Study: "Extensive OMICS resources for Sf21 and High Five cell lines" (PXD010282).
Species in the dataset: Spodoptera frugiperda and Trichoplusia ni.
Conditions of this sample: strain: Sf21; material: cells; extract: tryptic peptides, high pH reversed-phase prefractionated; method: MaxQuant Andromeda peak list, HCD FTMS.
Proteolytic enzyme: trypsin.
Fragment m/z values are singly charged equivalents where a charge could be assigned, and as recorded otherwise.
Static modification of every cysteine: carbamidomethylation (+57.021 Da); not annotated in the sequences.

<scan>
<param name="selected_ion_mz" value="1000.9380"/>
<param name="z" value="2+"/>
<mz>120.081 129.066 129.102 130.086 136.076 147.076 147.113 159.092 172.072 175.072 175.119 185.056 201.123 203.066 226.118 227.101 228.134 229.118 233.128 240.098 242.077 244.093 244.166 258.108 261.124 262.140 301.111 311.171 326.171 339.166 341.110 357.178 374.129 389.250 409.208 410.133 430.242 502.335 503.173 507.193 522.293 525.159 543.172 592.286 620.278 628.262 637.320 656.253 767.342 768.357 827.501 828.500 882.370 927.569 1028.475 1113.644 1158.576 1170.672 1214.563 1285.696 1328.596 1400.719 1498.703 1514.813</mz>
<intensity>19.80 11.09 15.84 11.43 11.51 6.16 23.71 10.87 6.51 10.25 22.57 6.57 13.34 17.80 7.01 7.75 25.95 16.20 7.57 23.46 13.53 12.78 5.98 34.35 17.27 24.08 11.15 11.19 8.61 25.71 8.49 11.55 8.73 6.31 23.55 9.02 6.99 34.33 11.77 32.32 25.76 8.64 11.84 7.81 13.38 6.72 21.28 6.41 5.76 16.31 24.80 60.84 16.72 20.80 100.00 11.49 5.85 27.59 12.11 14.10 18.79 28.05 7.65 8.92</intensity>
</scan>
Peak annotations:
147.113  y1 +K
262.140  y2 +D
409.208  y3 +F
522.293  y4 +L
637.320  y5 +D
768.357  y6 +M
1028.475  y8 +PY
1214.563  y9 +W
1328.596  y10 +N
1498.703  y12 +GI
203.066  b2 +DS
374.129  b4 +GN
503.173  b5 +E
129.102  y1-H2O
130.086  y1-NH3
185.056  b2-H2O
242.077  b3-H2O
543.172  b6-NH3
656.253  b7-NH3
175.072  a2
507.193  internal-PYMD
620.278  internal-PYMDL
767.342  internal-PYMDLF
120.081  immonium F
136.076  immonium Y
159.092  immonium W
Peptide call: DSGNEGINWPYMDLFDK (very strong, 99%)
Modifications: none
Elemental formula: C89H125N21O30S
Mass error: -0.4 ppm
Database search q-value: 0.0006
Source protein: Uncharacterized protein LOC118280646 isoform X1 (LOC118280646, A0A9R0DXE5)
Location: 259-275
Protein's organism: Spodoptera frugiperda